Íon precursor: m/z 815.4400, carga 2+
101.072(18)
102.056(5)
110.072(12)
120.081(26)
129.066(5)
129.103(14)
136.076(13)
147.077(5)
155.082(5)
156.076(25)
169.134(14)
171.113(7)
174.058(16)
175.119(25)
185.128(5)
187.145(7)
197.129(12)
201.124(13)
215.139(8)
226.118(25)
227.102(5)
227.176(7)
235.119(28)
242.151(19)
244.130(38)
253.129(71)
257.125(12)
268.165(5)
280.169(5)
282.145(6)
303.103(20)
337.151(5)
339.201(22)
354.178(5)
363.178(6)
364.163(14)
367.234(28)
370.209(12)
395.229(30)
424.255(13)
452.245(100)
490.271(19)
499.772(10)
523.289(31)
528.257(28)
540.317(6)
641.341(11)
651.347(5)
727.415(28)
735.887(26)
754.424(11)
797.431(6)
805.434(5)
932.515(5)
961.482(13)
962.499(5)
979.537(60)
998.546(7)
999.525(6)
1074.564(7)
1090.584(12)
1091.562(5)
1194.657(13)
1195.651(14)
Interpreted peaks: 156.076 (y_1), 253.129 (y_2), 528.257 (y_4), 641.341 (y_5), 754.424 (y_6), 979.537 (y_8), 490.271 (y_8^2), 282.145 (b_3), 395.229 (b_4), 523.289 (b_6), 651.347 (b_7), 235.119 (y_2-H2O), 363.178 (y_3-H2O), 364.163 (y_3-NH3), 367.234 (a_4), 129.066 (internal GA), 171.113 (internal GI), 226.118 (internal QP), 227.176 (internal IL), 242.151 (internal QL), 257.125 (internal GAQ), 339.201 (internal PQL), 354.178 (internal QPQ), 370.209 (internal LGAQ), 727.415 (internal PQLIFQ), 101.072 (imm(Q)), 110.072 (imm(H)), 120.081 (imm(F))
Plausible peptides:
- (pyro)-QGILGAQPQLIFQPH [99%]
Modified residues: cyclisation to pyroglutamate on the N-terminus
Formula: C76H116N20O20
Explained intensity: 55%
Bonds covered: 9 of 14
Protein: Cell cycle and apoptosis regulator protein 2 (CCAR2, Q8N163)
Residues: 139-153
Protein's organism: Homo sapiens
Order not shown by the fragments: Q1-I3, G5-A6, P8-Q9, F12-Q13

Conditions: Taxon: Homo sapiens. Experimental condition: material: prostate tissue, formalin-fixed paraffin-embedded; method: Super-SILAC spike-in standard, SAX fractionation, Q Exactive; extract: whole cell protein extract, FASP digest. Fragmentation by HCD.